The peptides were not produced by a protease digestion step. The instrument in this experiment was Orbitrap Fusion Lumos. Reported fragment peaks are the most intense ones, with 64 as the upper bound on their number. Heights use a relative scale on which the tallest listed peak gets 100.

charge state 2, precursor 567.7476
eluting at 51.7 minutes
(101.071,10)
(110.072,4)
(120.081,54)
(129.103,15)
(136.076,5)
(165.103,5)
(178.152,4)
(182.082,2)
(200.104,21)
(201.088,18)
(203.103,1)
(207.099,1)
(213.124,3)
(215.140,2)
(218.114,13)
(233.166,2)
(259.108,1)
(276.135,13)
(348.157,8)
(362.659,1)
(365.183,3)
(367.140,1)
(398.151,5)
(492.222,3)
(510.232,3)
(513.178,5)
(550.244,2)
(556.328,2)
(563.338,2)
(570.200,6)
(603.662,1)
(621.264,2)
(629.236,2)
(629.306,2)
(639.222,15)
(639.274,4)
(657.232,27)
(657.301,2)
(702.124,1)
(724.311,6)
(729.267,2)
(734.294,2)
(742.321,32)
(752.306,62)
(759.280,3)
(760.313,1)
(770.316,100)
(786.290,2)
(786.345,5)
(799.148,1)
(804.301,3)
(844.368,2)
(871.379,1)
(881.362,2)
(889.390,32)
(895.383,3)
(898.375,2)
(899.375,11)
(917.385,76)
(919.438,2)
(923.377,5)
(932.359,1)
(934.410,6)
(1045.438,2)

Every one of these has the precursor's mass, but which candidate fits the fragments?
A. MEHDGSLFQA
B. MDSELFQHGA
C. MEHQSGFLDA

MEHDGSLFQA, listed as A.

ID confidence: 99%
Explained peaks: 218.114 y(2) +QA; 365.183 y(3) +F; 398.151 b(3) +MEH; 513.178 b(4) +D; 570.200 b(5) +G; 657.232 b(6) +S; 770.316 b(7) +L; 917.385 b(8) +F; 1045.438 b(9) +Q; 200.104 y(2)-H2O; 201.088 y(2)-NH3; 348.157 y(3)-NH3; 639.222 b(6)-H2O; 752.306 b(7)-H2O; 899.375 b(8)-H2O; 629.236 a(6); 742.321 a(7); 889.390 a(8); 276.135 int. FQ; 101.071 Imm-Q; 110.072 Imm-H; 120.081 Imm-F